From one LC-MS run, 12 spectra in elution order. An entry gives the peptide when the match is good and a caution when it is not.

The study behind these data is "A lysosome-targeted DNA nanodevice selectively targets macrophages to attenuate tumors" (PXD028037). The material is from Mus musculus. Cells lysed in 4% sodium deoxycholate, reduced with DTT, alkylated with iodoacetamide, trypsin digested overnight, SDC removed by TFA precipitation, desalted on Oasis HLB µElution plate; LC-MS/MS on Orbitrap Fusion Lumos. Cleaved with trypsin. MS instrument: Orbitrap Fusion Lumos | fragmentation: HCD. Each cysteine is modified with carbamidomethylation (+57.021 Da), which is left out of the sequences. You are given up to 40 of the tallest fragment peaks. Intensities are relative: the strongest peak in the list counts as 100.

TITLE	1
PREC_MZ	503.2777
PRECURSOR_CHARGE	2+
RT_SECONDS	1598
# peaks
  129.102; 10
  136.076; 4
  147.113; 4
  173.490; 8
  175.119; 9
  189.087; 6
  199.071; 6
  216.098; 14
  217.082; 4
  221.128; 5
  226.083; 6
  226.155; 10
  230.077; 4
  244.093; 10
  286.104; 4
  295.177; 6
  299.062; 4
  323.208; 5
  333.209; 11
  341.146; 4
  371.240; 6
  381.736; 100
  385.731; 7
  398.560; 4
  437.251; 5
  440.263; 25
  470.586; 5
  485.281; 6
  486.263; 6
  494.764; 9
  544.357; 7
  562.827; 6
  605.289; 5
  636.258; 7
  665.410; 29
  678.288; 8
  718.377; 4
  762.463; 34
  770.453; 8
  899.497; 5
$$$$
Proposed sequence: NEPPKPAPR
Posterior probability: 95%
Modified residues: none | Precursor error: +0.5 ppm | Share of listed intensity explained: 65% | Bond coverage: 4 of 8 | From protein: Disabled homolog 2 (Dab2, P98078) | Organism: Mus musculus | Order not shown by the fragments: N1-E2, P4-K5, P6-P8
What each peak is:
175.119	y1
216.098	a2
226.083	b2-H2O
226.155	int(PK)
244.093	b2
323.208	int(PPK)
333.209	y6^2
341.146	b3
381.736	y7^2
437.251	y8-H2O^2
440.263	y4
494.764	p-NH3^2
665.410	y6
762.463	y7

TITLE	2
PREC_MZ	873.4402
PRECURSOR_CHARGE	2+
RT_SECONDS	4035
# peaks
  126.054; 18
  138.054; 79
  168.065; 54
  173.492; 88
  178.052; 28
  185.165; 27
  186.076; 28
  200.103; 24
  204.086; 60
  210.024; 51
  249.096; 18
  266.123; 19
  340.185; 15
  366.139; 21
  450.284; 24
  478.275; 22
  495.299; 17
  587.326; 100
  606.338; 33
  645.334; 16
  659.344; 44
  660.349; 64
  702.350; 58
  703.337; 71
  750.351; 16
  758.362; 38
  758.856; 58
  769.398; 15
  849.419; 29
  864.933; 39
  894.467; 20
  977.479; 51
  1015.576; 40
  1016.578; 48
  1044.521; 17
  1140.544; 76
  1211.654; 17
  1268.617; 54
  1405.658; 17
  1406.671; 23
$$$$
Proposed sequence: VIQHQYQFN[Deamidated]NLGQR
Posterior probability: 95%
Modified residues: deamidation on N9 | Precursor error: +0.8 ppm | Share of listed intensity explained: 48% | Bond coverage: 7 of 13 | Order not shown by the fragments: V1-Q3, N10-R14
What each peak is:
185.165	a2
266.123	int(QH)
450.284	a4
478.275	b4
587.326	y5
606.338	b5
702.350	y6
703.337	y11^2
758.856	y12-NH3^2
769.398	b6
849.419	y7
864.933	p-NH3^2
977.479	y8
1044.521	b8
1140.544	y9
1268.617	y10
1405.658	y11
1406.671	y11 13C

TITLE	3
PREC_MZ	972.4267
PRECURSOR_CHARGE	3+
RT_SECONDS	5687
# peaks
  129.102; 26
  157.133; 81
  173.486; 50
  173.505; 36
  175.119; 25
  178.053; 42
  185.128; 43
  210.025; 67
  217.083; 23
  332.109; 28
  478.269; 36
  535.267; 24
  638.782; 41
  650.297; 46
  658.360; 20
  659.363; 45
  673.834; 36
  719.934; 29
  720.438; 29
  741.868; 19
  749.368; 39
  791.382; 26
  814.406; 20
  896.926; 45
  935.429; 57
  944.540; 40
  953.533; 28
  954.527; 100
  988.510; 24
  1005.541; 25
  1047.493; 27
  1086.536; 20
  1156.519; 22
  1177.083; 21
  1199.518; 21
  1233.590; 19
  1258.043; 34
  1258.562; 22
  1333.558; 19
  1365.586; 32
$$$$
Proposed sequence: AISEDSGCDSVTDTEPEDERELPFSK via the M+2 peak
Posterior probability: 90%
Modified residues: only the fixed ones | Share of listed intensity explained: 31% | Bond coverage: 7 of 25 | From protein: Phosphoinositide 3-kinase adapter protein 1 (Pik3ap1, Q9EQ32) | Organism: Mus musculus | Order not shown by the fragments: A1-I2, S3-D5, S6-C8, D9-V11, T12-E15, P16-D18, E19-L22, P23-K26
What each peak is:
129.102	y1-H2O
157.133	a2
185.128	b2
332.109	int(SED)
478.269	y4
673.834	y11^2
896.926	y15^2
988.510	y8-NH3
1005.541	y8
1047.493	y18^2
1199.518	y21^2
1258.043	b23-H2O^2

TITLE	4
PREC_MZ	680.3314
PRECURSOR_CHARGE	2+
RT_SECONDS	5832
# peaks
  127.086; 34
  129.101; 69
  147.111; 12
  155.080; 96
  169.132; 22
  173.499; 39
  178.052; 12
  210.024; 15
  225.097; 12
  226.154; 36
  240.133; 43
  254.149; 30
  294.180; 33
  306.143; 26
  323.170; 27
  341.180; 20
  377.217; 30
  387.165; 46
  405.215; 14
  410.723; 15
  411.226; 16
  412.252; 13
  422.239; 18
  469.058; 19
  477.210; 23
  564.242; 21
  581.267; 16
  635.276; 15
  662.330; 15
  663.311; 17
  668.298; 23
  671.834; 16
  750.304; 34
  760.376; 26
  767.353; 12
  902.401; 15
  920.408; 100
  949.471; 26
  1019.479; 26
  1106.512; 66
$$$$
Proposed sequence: GPVSVGIDASHSSF
Posterior probability: 99%
Modified residues: none | Precursor error: +1.2 ppm | Share of listed intensity explained: 50% | Bond coverage: 8 of 13 | From protein: Cathepsin S (Ctss, O70370) | Organism: Mus musculus | Order not shown by the fragments: G1-P2, G6-I7, H11-F14
What each peak is:
127.086	a2
155.080	b2
225.097	int(SH)
226.154	a3
254.149	b3
323.170	b4-H2O
341.180	b4
422.239	b5-H2O
477.210	y4
564.242	y5
635.276	y6
750.304	y7
902.401	y9-H2O
920.408	y9
1019.479	y10
1106.512	y11

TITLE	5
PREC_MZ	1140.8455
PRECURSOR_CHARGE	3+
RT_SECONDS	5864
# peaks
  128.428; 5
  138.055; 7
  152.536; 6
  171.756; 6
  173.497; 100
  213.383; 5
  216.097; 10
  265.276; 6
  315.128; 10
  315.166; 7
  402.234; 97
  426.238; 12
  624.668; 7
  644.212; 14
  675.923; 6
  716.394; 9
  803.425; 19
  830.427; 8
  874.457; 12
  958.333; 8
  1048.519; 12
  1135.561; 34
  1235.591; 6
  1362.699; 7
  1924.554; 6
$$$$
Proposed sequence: ADQPPCCEGPTATCQSPISQVSSSASSNIPSAK via the M+1 peak
Posterior probability: 90%
Modified residues: only the fixed ones | Share of listed intensity explained: 59% | Bond coverage: 10 of 32 | From protein: Interferon-activable protein 205-A (Ifi205a, Q8CGE8) | Organism: Mus musculus | Order not shown by the fragments: A1-Q3, P4-E8, G9-S16, P17-S19, Q20-V21, S27-I29, P30-K33
What each peak is:
216.097	int(QS)
315.128	b3
315.166	int(SQV)
402.234	y4
644.212	int(PPCCE)
716.394	y7
803.425	y8
830.427	y17^2
874.457	y9
958.333	b8
1048.519	y11
1135.561	y12
1362.699	y14

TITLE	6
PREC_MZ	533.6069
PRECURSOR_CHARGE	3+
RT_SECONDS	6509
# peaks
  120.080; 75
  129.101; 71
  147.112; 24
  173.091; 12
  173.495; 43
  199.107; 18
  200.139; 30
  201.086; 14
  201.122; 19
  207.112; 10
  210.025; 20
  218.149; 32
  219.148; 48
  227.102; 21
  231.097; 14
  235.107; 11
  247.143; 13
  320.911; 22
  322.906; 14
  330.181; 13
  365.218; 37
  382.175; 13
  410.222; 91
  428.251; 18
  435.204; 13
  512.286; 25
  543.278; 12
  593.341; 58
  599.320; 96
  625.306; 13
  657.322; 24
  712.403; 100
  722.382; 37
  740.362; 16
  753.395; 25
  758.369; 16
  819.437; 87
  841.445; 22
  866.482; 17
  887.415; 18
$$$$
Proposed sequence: AKLDN[Deamidated]NTELSFFAK
Posterior probability: 90%
Alternatives: AKLDNN[Deamidated]TELSFFAK (5%)
Localization is not certain.
Modified residues: deamidation on N5 | Precursor error: +0.1 ppm | Share of listed intensity explained: 55% | Bond coverage: 11 of 13 | From protein: Isocitrate dehydrogenase [NADP] cytoplasmic (Idh1, O88844) | Organism: Mus musculus | Order not shown by the fragments: A1-K2, L3-D4
What each peak is (best match):
120.080	F immonium
129.101	y1-H2O
147.112	y1
200.139	b2
201.122	y2-NH3
207.112	int(SF-CO)
218.149	y2
231.097	int(TE)
235.107	int(SF)
365.218	y3
382.175	int(SFF)
428.251	b4
435.204	b8-H2O^2
512.286	y4
543.278	b5
599.320	y5
657.322	b6
712.403	y6
740.362	b7-H2O
758.369	b7
841.445	y7
887.415	b8

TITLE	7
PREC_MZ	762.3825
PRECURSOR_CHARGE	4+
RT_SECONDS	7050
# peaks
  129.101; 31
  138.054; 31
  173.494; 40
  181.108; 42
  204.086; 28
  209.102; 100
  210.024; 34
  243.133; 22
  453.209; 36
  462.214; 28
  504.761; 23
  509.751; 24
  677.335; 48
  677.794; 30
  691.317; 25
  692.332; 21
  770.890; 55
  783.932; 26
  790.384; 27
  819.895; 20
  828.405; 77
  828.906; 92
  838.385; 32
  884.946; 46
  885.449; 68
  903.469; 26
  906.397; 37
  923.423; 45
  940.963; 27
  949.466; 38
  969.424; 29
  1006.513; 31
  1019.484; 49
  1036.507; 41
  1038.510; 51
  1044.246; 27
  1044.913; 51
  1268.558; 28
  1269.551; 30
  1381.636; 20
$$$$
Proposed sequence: QGSLHVGDEILEIN[Deamidated]GTNVTNHSVDQLQK
Posterior probability: 60%
What each peak is:
129.101	y1-H2O
453.209	b9-H2O^2
462.214	b9^2
509.751	b10-H2O^2
770.890	y14^2
819.895	y15-NH3^2
828.405	y15^2
828.906	y15^2 13C
884.946	y16^2
885.449	y16^2 13C
906.397	b9-NH3
923.423	b9
940.963	y17-NH3^2
949.466	y17^2
1019.484	b10-NH3
1036.507	b10

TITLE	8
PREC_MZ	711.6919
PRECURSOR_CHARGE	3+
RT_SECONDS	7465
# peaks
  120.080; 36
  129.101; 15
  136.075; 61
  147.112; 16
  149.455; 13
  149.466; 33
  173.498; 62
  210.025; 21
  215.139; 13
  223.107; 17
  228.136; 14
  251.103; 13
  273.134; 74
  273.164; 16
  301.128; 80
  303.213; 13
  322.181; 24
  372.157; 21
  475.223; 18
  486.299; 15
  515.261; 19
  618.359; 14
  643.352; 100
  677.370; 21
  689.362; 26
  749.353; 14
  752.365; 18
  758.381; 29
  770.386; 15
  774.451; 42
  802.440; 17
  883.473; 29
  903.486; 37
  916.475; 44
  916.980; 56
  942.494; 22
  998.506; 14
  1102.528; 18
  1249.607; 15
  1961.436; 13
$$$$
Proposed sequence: HYPVSSVIFCALDPQDRK via the M+1 peak
Posterior probability: 99%
Modified residues: only the fixed ones | Share of listed intensity explained: 58% | Bond coverage: 9 of 17 | From protein: Tensin-3 (Tns3, Q5SSZ5) | Organism: Mus musculus | Order not shown by the fragments: H1-Y2, P3-V7, A11-L12, P14-D16
What each peak is:
120.080	F immonium
129.101	y1-H2O
136.075	Y immonium
147.112	y1
273.134	a2
301.128	b2
303.213	y2
322.181	y5^2
643.352	y5
752.365	b7-H2O
758.381	y6
770.386	b7
883.473	b8
916.475	y16^2
916.980	y16^2 13C
942.494	y8
1102.528	y9
1249.607	y10

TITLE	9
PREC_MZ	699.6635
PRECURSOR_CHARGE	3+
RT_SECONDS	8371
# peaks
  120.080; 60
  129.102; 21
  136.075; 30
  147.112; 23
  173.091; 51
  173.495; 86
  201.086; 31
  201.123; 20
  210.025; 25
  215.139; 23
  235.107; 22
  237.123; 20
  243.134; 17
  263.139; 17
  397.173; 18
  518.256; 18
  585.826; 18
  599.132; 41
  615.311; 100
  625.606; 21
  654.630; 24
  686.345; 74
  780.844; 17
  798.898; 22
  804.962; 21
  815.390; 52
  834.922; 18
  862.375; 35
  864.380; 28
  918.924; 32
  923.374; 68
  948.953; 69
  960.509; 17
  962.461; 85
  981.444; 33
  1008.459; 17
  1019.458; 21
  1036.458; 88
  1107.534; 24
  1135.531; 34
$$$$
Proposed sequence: AEDNADTLALVFEAPNQEK, carrying a sodium ion in place of a proton (+21.982 Da) at an undetermined site
Posterior probability: 90%
From protein: Proliferating cell nuclear antigen (Pcna, P17918) | Organism: Mus musculus
What each peak is:
120.080	F immonium
129.102	y1-H2O
147.112	y1
173.091	a2
201.086	b2
215.139	int(TL)
518.256	y4
615.311	y5
686.345	y6
798.898	y14^2
815.390	y7
923.374	b9
948.953	y17^2
962.461	y8
1008.459	a10
1036.458	b10
1107.534	a11
1135.531	b11

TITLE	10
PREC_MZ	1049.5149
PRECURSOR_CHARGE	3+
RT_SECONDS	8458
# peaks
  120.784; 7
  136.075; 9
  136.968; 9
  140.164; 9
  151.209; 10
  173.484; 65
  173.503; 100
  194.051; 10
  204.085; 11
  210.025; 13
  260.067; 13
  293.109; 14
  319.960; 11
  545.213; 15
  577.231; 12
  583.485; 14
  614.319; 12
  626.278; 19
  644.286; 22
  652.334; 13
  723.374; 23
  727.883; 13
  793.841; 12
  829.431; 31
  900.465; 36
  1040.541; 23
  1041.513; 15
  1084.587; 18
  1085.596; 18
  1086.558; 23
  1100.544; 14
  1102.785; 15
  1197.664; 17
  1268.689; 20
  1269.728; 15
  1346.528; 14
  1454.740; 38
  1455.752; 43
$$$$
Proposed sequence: ASGSYEEQDVAN[Deamidated]GINQNVALAIAGNHFNLK via the M+1 peak
Posterior probability: 40%
Alternatives: ASGSYEEQDVANGIN[Deamidated]QNVALAIAGNHFNLK via the M+1 peak (10%); ASGSYEEQDVANGINQN[Deamidated]VALAIAGNHFNLK via the M+1 peak (5%)
What each peak is (best match):
136.075	Y immonium
577.231	b6-H2O
829.431	y7
900.465	y8
1040.541	y20^2
1084.587	y10
1085.596	y10 13C
1197.664	y11
1268.689	y12

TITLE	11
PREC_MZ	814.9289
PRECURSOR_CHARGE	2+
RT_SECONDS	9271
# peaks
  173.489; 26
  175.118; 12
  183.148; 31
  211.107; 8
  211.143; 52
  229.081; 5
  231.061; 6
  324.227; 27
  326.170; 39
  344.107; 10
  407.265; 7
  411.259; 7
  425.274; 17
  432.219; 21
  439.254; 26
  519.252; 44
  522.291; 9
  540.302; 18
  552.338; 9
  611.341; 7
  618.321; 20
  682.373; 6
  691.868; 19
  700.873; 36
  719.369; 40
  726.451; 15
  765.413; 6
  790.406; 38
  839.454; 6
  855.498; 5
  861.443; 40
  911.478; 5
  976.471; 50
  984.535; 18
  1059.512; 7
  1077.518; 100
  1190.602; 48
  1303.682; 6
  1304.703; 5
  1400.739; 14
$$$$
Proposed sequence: QTTNTVEEPLDLIR
Posterior probability: 70%
What each peak is:
175.118	y1
691.868	y12-NH3^2
726.451	y6
855.498	y7
984.535	y8

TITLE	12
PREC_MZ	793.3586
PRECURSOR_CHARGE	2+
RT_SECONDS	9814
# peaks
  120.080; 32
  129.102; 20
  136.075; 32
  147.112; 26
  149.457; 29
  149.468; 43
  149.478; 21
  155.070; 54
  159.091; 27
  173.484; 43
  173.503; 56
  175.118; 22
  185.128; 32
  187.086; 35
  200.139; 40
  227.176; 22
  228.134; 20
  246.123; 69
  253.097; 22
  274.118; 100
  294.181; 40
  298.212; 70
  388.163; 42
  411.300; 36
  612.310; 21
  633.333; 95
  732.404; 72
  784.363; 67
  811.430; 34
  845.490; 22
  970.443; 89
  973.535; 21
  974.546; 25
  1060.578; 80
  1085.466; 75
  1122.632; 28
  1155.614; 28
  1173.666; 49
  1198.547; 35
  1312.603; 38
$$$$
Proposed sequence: SWNLDWGDNGFFK
Posterior probability: 99%
Modified residues: none | Precursor error: +1.8 ppm | Share of listed intensity explained: 40% | Bond coverage: 8 of 12 | From protein: Cathepsin B (Ctsb, P10605) | Organism: Mus musculus | Order not shown by the fragments: S1-W2, G7-D8, N9-F11
What each peak is:
120.080	F immonium
129.102	y1-H2O
147.112	y1
159.091	W immonium
246.123	a2
274.118	b2
294.181	y2
388.163	b3
612.310	y5
784.363	y7
970.443	y8
1085.466	y9
1198.547	y10
1312.603	y11